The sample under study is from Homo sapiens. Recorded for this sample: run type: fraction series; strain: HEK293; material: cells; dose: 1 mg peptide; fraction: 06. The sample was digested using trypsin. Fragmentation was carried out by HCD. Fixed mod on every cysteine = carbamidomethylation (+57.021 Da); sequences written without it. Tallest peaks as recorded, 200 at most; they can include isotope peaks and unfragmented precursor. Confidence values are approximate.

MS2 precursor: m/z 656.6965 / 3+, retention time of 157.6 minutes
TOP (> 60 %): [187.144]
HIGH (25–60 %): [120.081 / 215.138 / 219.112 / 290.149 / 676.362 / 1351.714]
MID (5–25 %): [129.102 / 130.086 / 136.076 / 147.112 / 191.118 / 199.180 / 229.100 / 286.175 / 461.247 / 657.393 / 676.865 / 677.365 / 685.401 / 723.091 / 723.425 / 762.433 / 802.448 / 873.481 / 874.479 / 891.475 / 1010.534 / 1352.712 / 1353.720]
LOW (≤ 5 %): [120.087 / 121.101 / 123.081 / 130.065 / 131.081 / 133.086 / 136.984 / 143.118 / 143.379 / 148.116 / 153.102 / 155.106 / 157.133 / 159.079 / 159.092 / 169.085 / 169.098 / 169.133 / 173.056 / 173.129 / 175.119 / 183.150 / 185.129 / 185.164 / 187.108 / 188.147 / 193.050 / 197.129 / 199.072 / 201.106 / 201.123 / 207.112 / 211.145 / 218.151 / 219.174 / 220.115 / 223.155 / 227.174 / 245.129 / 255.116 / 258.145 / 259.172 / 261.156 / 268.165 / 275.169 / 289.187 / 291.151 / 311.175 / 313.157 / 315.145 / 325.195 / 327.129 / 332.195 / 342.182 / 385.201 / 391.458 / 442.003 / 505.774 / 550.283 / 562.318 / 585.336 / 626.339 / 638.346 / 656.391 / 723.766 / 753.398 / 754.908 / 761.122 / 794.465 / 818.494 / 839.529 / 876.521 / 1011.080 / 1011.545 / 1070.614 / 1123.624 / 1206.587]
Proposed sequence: TLAFAIPMIHAVLQ[+0.9840]WQK [0.98]
Mods: deamidation on Q14 | Chemical formula: C94H146N22O22S | Precursor error: -1.3 ppm | Share of listed intensity explained: 72% | Measured neutral mass: 1967.068 Da
What each peak is:
imm(F): 120.081
y1-18: 129.102
y1-17: 130.086
y1: 147.112
y1 M+1: 148.116
internal LA-28: 157.133
imm(W): 159.092
internal IP-28: 183.150
internal LA: 185.129
a2: 187.144
a2 M+1: 188.147
internal AF-28: 191.118
b2-18: 197.129
internal PM-28: 201.106
internal IP: 211.145
b2: 215.138
internal AF: 219.112
internal AF M+1: 220.115
internal PM: 229.100
y2-17: 258.145
b3-18: 268.165
y2: 275.169
b3: 286.175
internal AFA: 290.149
internal AFA M+1: 291.151
internal WQ: 315.145
internal LAF: 332.195
internal IPM: 342.182
y3: 461.247
y8^2: 505.774
internal PMIHA: 550.283
y9^2: 562.318
y11^2: 676.362
y11^2 M+1: 676.865
y11^2 M+2: 677.365
y6: 802.448
y7: 873.481
y7 M+1: 874.479
y8: 1010.534
y8 M+1: 1011.545
y9: 1123.624
y11: 1351.714
y11 M+1: 1352.712
y11 M+2: 1353.720